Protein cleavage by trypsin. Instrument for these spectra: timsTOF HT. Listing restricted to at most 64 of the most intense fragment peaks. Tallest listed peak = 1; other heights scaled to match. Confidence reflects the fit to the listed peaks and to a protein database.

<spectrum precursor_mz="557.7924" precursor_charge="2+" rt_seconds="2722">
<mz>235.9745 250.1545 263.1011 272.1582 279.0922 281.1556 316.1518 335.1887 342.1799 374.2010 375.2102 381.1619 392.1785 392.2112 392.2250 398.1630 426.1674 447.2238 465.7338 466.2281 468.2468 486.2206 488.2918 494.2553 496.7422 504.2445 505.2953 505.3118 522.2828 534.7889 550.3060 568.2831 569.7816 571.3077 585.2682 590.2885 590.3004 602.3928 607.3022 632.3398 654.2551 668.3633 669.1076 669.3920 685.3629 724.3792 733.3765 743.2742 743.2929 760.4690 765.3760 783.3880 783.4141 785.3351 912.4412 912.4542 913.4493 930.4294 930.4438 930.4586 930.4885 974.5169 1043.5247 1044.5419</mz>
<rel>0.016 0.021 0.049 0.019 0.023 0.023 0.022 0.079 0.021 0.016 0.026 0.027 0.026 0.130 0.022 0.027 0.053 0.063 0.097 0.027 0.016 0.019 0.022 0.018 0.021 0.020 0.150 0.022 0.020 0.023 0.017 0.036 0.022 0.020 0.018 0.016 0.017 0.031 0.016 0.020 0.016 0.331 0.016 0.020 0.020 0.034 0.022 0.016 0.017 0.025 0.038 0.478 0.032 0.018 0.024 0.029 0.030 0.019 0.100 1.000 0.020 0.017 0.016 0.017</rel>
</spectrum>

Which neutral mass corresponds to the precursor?
Take the m/z, subtract 1.00728, multiply what remains by 2, and you get 1113.570 Da.

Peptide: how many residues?
It contains 10 residues.

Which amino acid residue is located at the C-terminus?
Lysine, i.e. K.

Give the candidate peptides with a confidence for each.
AIFDYLGSTK 0.99

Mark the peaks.
263.1011 internal FD | 335.1887 y3 | 374.2010 y4-18 | 392.1785 internal DYL | 392.2112 y4 | 426.1674 internal FDY | 447.2238 b4 | 465.7338 y8^2 | 505.2953 y5 | 522.2828 y9^2 | 668.3633 y6 | 765.3760 y7-18 | 783.3880 y7 | 912.4412 y8-18 | 930.4586 y8 | 1043.5247 y9

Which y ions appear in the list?
y3, y4, y5, y6, y7, y8 and y9.

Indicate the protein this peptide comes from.
1-deoxy-D-xylulose-5-phosphate synthase (NEF87_004248, A0ABY6HWR4), residues 305 to 314.

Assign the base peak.
m/z 930.4586 is y8: the last 8 residues (FDYLGSTK), charge 1+.

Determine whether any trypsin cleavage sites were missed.
No missed cleavages.